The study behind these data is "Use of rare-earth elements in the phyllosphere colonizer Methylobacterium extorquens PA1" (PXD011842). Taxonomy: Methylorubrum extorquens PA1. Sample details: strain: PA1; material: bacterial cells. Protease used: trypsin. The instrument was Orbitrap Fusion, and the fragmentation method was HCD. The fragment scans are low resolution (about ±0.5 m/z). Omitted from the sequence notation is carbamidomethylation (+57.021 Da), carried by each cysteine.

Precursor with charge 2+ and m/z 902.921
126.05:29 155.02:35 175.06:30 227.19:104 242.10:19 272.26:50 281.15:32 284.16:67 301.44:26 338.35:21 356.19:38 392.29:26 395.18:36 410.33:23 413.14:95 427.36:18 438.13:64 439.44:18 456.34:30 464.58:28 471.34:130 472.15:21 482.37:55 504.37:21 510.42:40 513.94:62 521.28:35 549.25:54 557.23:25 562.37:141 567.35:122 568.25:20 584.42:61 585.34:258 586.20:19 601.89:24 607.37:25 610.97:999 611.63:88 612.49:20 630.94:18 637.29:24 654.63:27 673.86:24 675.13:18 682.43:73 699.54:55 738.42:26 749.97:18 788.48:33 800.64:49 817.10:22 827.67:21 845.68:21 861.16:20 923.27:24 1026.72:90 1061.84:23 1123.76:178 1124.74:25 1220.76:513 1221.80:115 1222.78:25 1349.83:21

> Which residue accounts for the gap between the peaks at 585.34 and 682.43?
The separation is 97.09, consistent with proline (P) at residue mass 97.05.

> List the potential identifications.
GDGPEEPPPETDLPAQR
Confidence: 99%
Alternative assignments: none

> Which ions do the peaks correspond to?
{"y4": 471.34, "y5": 584.42, "y6": 699.54, "y7": 800.64, "y9": 1026.72, "y9^2": 513.94, "y10": 1123.76, "y10^2": 562.37, "y11": 1220.76, "y11^2": 610.97, "y12": 1349.83, "y15^2": 817.10, "b5": 456.34, "b6": 585.34, "b7": 682.43, "b6-18": 567.35, "y4+i": 472.15, "b6-18+i": 568.25, "b6+i": 586.20, "y10+i": 1124.74, "y11+i": 1221.80}

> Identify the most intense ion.
Peak at m/z 610.97, assigned y11^2: the last 11 residues (PPPETDLPAQR), charge 2+.

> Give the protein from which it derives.
Colicin V synthesis protein (BK022_08990, A0A1S1P762), residues 171 to 187; number of other genes with the same peptide: 1.

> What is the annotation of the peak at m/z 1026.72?
That peak, m/z 1026.72, is y9: the last 9 residues (PETDLPAQR), charge 1+.